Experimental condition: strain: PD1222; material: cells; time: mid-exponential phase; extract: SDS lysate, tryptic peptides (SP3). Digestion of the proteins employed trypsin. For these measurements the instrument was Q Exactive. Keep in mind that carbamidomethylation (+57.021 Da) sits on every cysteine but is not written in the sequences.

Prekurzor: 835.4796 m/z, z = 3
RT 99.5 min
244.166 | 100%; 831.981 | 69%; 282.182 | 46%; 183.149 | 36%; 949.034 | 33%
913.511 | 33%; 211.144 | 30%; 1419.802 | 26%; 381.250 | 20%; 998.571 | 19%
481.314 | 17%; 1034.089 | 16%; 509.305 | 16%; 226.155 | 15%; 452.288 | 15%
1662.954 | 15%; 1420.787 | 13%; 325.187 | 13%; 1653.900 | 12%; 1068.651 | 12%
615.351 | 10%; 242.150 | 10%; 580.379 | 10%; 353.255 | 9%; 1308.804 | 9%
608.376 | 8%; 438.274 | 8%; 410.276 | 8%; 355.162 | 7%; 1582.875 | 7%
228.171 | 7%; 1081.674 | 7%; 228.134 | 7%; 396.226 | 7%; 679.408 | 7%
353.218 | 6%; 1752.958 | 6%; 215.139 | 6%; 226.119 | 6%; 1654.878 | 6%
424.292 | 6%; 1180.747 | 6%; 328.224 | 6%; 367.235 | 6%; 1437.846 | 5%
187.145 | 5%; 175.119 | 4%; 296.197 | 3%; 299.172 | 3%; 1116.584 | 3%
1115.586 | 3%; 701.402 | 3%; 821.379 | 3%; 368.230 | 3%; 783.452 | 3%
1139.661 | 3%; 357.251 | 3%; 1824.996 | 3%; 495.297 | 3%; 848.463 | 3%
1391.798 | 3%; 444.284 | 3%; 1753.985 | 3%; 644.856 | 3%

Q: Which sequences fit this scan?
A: GGLPLAVAYPQEGAVGIRPTISIPK [99%]

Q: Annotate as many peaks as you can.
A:
- internal-LP-CO, 183.149
- internal-TI-CO, 187.145
- internal-LP, 211.144
- internal-TI, 215.139
- internal-PQ, 226.119
- y2-H2O, 226.155
- b3, 228.134
- internal-AVA, 242.150
- y2, 244.166
- internal-PLA, 282.182
- b4, 325.187
- internal-PQE, 355.162
- y3, 357.251
- internal-GLPL, 381.250
- a5, 410.276
- b5, 438.274
- y4, 444.284
- internal-PLAVA, 452.288
- a6, 481.314
- b6, 509.305
- a7, 580.379
- b7, 608.376
- internal-PLAVAY, 615.351
- b8, 679.408
- y15++, 783.452
- y16++, 831.981
- y17++, 913.511
- y18++, 949.034
- y19++, 998.571
- y20++, 1034.089
- y10, 1081.674
- y11, 1180.747
- y13, 1308.804
- y14, 1437.846
- y16, 1662.954

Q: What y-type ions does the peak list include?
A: y2, y3, y4, y10, y11, y13, y14, y15, y16, y17, y18, y19 and y20.

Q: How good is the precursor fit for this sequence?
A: m/z calculated: 835.4794. Resulting error: +0.3 ppm.

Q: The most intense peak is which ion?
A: m/z 244.166 is labelled y2, which refers to the last 2 residues (PK), charge 1+.

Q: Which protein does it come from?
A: Extracellular solute-binding protein, family 1 (Pden_5047, A1BC63), residues 233 to 257.